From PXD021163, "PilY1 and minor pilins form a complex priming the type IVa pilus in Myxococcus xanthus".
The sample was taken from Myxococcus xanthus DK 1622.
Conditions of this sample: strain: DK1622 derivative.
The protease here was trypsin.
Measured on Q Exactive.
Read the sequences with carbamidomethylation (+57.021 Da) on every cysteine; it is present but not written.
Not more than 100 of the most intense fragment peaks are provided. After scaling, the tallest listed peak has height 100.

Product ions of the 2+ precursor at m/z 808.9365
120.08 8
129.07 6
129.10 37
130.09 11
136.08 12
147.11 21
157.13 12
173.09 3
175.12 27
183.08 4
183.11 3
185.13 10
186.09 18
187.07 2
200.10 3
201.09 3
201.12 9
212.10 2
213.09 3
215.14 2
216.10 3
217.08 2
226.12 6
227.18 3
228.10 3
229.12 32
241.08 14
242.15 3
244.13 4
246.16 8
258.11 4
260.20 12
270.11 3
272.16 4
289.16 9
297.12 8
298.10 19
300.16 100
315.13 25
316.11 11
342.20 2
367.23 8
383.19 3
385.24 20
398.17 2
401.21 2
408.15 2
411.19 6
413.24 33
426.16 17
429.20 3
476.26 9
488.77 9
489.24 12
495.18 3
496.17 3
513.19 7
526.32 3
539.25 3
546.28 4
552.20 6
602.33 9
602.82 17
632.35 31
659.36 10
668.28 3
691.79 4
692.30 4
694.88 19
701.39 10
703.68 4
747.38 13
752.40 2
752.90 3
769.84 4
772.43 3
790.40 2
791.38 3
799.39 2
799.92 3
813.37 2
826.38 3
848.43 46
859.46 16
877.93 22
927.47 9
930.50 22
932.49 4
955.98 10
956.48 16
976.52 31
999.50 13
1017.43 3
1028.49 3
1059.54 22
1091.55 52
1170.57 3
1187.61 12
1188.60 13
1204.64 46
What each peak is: b3 300.16, y10 1091.55, y11 1204.64, y8 848.43, b4 413.24, b2 229.12, y9 976.52, y6 632.35, y1 175.12, a4 385.24, y13²⁺ 694.88, y11²⁺ 602.82, y7 747.38, internal AI-CO 157.13, y11-NH3 1187.61, y12²⁺ 659.36, internal AI 185.13, a2 201.12, y9²⁺ 488.77, y4 476.26, y2 246.16, a3 272.16, internal DK 244.13, y10²⁺ 546.28, internal IL 227.18, b5 526.32, y14²⁺ 13C 752.90, y14²⁺ 752.40, internal DA 187.07, internal ILD 342.20, internal TD 217.08
Sequence: LDAILDKTDGVMVAR
Estimated probability: 99%
Modifications: none
Molecular formula: C69H121N19O23S
Calculated monoisotopic mass: 1615.8603 Da
Error: -1.2 ppm
Bonds covered: 12 of 14
Source protein: Pyruvate kinase (pyk, Q1CYU9)
Location: 229-243
Protein's organism: Myxococcus xanthus
Observed mass: 1615.858 Da
Residues whose order the peaks leave open: G10-V11, M12-V13